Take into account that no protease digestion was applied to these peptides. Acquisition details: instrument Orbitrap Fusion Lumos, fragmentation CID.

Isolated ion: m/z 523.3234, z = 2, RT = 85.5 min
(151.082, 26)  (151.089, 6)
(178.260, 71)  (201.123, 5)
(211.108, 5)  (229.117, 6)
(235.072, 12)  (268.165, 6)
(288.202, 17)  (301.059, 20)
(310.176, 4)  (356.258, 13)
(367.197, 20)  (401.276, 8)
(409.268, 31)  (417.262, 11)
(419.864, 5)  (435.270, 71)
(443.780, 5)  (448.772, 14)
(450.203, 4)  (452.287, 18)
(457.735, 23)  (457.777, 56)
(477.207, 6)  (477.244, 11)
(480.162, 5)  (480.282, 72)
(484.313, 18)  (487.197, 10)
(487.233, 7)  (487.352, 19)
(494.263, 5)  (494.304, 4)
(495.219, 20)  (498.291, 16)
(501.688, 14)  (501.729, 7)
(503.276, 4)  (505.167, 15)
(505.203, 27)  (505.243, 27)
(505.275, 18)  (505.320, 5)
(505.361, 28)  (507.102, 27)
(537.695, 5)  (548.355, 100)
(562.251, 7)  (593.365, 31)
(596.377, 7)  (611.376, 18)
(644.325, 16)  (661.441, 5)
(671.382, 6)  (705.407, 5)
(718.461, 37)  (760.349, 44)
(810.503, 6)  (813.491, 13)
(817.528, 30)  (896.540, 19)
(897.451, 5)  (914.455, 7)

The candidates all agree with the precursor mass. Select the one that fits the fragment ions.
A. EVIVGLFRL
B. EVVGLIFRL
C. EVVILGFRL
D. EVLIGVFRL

EVVGLIFRL, candidate B. Matched b and y ion counts: 9 for A, 11 for B, 8 for C and 7 for D.

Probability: 99%
Fragment assignments: y4 = 548.355 | b5-H2O = 480.282 | y3 = 435.270 | b8^2 = 457.777 | y6 = 718.461 | b6-H2O = 593.365 | y7^2 = 409.268 | y7 = 817.528 | b4-H2O = 367.197 | b8-H2O = 896.540 | b6 = 611.376 | y2 = 288.202 | b5 = 498.291 | b8-H2O^2 = 448.772 | y3-H2O = 417.262 | b2 = 229.117 | a2 = 201.123 | b2-H2O = 211.108 | y5 = 661.441 | b3-H2O = 310.176